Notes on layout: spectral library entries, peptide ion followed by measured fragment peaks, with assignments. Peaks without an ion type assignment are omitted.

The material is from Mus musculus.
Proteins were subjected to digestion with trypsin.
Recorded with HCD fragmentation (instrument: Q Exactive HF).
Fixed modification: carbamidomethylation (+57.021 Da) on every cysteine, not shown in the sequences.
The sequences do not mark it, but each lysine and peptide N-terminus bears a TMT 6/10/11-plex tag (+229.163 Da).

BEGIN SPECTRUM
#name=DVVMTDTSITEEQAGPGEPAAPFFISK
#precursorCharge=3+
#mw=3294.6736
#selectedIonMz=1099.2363
#Ion m/z	relative abundance	ion
101.071	9	immonium Q
102.055	9	immonium E
120.081	12	immonium F
141.102	6	internal-PA-CO
155.081	40	internal-GP
169.097	21	internal-PA
187.071	6	internal-GE
212.103	14	internal-GPG
213.087	5	internal-TE-H2O
217.133	10	internal-PF-CO
230.113	8	internal-EQ-CO
230.170	85	whole tag
231.098	13	internal-TE
240.098	11	internal-EQ-H2O
240.134	16	internal-PAA
245.128	16	internal-PF
258.108	6	internal-EQ
284.124	37	internal-PGE
341.145	14	internal-GPGE
345.197	33	b1
360.140	9	internal-TEE
369.140	9	internal-EEQ-H2O
376.276	50	y1
387.151	6	internal-EEQ
392.197	16	internal-PFF
416.273	7	a2
444.265	31	b2
463.308	50	y2
515.339	6	a3
523.252	6	internal-PGEPAA
543.334	54	b3
576.392	30	y3
631.324	7	internal-PAAPFF
674.375	42	b4
723.460	29	y4
775.422	27	b5
870.528	11	y5
872.439	6	b6-H2O
890.449	44	b6
967.581	100	y6
973.486	6	b7-H2O
991.497	21	b7
1038.618	18	y7
1060.518	28	b8-H2O
1078.529	29	b8
1173.604	13	b9-H2O
1191.617	11	b9
1206.709	58	y9
1292.658	6	b10
1421.702	7	b11
1489.821	6	y12
1550.740	7	b12
END SPECTRUM
Assignment confidence: high